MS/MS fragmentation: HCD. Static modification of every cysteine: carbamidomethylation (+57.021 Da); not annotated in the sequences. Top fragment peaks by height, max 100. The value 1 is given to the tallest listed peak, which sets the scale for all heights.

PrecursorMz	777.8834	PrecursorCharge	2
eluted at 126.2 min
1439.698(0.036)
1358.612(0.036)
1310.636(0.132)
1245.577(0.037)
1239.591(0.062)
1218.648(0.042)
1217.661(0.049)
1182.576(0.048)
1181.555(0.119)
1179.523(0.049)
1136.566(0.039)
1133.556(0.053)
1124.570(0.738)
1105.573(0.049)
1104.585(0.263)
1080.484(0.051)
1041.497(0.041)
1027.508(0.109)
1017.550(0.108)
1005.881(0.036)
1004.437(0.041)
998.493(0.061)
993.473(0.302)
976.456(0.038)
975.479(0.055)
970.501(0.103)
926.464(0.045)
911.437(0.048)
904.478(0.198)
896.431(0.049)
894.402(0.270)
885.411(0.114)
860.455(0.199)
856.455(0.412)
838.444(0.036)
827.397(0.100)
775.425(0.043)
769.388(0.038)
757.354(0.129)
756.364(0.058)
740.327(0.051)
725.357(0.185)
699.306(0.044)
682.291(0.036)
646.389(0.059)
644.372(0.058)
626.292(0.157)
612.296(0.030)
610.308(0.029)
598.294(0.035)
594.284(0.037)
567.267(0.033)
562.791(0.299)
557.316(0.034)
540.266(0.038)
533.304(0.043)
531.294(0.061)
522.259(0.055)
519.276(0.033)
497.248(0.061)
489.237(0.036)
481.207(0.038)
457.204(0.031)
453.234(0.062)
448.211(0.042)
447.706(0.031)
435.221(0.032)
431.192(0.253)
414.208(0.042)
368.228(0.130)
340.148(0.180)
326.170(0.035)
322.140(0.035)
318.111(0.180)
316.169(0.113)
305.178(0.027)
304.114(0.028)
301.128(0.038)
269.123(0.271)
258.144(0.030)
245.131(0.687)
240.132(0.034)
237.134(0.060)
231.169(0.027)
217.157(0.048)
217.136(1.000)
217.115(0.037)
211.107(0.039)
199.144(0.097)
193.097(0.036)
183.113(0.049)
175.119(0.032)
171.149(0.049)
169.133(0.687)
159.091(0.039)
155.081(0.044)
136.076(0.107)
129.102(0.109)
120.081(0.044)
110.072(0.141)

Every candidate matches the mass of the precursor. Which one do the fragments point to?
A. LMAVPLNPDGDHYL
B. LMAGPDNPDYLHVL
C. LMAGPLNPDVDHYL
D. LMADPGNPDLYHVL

Option D. The matched b and y ions number 4 for A, 11 for B, 5 for C and 15 for D.

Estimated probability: 99%
Assignments: 231.169 (y2 +VL), 368.228 (y3 +H), 531.294 (y4 +Y), 644.372 (y5 +L), 856.455 (y7 +PD), 970.501 (y8 +N), 1027.508 (y9 +G), 1124.570 (y10 +P), 562.791 (y10^2), 1239.591 (y11 +D), 1310.636 (y12 +A), 245.131 (b2 +LM), 316.169 (b3 +A), 431.192 (b4 +D), 699.306 (b7 +PGN), 838.444 (y7-H2O), 567.267 (b6-H2O), 682.291 (b7-NH3), 217.136 (a2), 155.081 (internal PG), 237.134 (internal HV), 269.123 (internal PGN), 301.128 (internal YH), 318.111 (internal MAD), 326.170 (internal PDL), 481.207 (internal PGNPD), 594.284 (internal PGNPDL), 626.292 (internal PDLYH), 725.357 (internal PDLYHV), 110.072 (immonium H), 136.076 (immonium Y)